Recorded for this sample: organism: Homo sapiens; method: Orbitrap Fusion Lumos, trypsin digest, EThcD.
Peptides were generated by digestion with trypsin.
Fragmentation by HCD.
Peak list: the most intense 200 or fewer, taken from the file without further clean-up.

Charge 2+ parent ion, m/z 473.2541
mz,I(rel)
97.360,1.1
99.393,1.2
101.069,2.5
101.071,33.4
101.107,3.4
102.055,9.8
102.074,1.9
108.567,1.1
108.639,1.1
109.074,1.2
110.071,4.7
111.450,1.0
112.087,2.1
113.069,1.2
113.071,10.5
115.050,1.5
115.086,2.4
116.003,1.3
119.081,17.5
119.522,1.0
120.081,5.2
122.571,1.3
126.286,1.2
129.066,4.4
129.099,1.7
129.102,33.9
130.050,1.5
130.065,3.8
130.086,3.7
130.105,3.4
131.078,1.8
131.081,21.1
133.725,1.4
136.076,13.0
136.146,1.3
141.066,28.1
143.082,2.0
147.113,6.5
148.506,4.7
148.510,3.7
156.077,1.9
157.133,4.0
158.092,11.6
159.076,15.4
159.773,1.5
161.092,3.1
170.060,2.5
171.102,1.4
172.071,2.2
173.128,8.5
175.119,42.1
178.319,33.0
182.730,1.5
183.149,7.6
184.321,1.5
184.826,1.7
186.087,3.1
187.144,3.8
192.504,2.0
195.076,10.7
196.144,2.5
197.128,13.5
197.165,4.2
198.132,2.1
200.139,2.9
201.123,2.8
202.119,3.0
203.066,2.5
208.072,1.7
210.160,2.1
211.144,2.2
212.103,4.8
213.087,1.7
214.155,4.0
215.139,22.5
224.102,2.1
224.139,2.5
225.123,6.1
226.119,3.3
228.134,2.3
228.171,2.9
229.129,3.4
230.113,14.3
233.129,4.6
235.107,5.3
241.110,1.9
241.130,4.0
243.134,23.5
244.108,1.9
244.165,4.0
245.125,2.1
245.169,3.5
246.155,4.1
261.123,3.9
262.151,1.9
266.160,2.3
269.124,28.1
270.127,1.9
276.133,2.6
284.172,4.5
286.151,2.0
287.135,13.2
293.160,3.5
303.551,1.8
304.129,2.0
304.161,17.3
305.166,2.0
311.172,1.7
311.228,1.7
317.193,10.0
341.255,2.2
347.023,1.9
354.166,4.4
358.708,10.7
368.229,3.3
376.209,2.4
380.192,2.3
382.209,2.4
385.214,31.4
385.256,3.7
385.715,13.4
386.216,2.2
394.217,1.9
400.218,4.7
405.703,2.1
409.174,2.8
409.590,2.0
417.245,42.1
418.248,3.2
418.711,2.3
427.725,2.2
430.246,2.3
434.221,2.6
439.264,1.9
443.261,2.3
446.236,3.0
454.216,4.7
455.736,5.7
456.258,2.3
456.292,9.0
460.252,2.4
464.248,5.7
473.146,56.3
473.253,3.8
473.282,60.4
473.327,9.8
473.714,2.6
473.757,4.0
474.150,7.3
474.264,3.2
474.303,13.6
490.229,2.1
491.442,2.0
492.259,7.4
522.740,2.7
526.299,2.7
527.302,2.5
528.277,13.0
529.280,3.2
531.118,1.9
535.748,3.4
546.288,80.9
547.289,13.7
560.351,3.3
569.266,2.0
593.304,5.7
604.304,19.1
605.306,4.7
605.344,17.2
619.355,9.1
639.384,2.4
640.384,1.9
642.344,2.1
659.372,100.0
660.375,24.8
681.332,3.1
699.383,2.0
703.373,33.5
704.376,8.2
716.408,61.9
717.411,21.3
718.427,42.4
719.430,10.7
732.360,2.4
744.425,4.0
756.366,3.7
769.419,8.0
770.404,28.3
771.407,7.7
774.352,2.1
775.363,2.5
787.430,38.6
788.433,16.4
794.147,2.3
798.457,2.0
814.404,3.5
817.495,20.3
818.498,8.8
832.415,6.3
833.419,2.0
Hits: {"GTQLELER": "99%"}
PTMs: none | Precursor error: +1.0 ppm | Bond coverage: 6 of 7 | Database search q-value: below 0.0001 | Precursor neutral mass: 944.494 Da | Order taken from the database: G1-T2
Assignments: 101.071 imm Q, 102.055 imm E, 102.074 imm Q iso1, 112.087 imm R-NH3, 131.081 a2, 141.066 b2-H2O, 158.092 y1-NH3, 159.076 b2, 175.119 y1, 202.119 internal TQ-CO, 212.103 internal TQ-H2O, 215.139 internal LE-CO, 225.123 internal LE-H2O, 230.113 internal TQ, 243.134 internal LE, 269.124 b3-H2O, 270.127 b3-H2O iso1, 286.151 y2-H2O, 287.135 b3, 304.161 y2, 305.166 y2 iso1, 382.209 b4-H2O, 385.214 y6-H2O²⁺, 385.715 y6-H2O²⁺ iso1, 386.216 y6-H2O²⁺ iso2, 394.217 y6²⁺, 400.218 b4, 417.245 y3, 418.248 y3 iso1, 464.248 parent-H2O²⁺, 473.253 parent²⁺, 528.277 y4-H2O, 529.280 y4-H2O iso1, 546.288 y4, 547.289 y4 iso1, 642.344 b6, 659.372 y5, 660.375 y5 iso1, 769.419 y6-H2O, 770.404 y6-NH3, 771.407 y6-NH3 iso1, 787.430 y6, 788.433 y6 iso1